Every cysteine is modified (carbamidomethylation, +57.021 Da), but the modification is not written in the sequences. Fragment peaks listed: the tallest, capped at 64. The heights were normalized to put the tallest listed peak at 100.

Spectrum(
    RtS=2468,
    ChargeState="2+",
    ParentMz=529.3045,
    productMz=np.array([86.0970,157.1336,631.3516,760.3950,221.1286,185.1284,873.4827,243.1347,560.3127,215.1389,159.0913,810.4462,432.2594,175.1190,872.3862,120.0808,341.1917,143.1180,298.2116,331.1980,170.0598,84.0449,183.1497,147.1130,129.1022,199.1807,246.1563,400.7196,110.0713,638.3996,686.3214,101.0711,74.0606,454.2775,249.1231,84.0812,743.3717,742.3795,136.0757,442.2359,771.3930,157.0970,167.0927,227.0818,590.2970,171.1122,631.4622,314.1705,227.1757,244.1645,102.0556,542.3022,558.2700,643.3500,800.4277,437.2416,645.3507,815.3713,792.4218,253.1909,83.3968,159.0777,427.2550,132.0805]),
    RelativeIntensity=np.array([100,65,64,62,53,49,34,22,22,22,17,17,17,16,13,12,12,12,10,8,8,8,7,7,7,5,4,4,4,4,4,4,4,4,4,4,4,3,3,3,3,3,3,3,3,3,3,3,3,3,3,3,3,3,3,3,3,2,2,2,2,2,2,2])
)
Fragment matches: 175.1190 (y1 +R) | 246.1563 (y2 +A) | 432.2594 (y4 +SV) | 560.3127 (y5 +Q) | 631.3516 (y6 +A) | 760.3950 (y7 +E) | 873.4827 (y8 +L) | 437.2416 (y8 2+) | 185.1284 (b2 +AL) | 298.2116 (b3 +L) | 427.2550 (b4 +E) | 542.3022 (y5-H2O) | 742.3795 (y7-H2O) | 743.3717 (y7-NH3) | 157.1336 (a2) | 143.1180 (internal VA-CO) | 171.1122 (internal VA) | 199.1807 (internal LL-CO) | 215.1389 (internal LE-CO) | 227.1757 (internal LL) | 243.1347 (internal LE) | 314.1705 (internal LEA) | 84.0449 (imm(E-H2O)) | 86.0970 (imm(L/I)) | 101.0711 (imm(Q)) | 102.0556 (imm(E))
Possible identities:
  ALLEAQSVAR - 0.99
Formula: C45H80N14O15
Calculated monoisotopic mass: 1056.5928 Da
Error: +1.6 ppm
Matched intensity: 68%
Stretches of unproven order: A1-L2, S7-V8
Probable second peptide in the scan: WGEQGYYR (2+), giving 558.2700 (y4) | 686.3214 (y5) | 815.3713 (y6) | 872.3862 (y7)

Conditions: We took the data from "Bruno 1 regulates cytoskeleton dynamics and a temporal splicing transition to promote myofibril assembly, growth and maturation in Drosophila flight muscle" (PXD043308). Origin (species): Drosophila melanogaster. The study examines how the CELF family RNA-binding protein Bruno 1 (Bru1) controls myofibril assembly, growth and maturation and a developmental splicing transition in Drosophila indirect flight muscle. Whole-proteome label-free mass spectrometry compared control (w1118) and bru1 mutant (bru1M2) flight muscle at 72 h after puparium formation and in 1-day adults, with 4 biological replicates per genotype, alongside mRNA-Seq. Experimental condition: material: flight muscle. Digestion: trypsin. Acquisition: HCD on Q Exactive HF.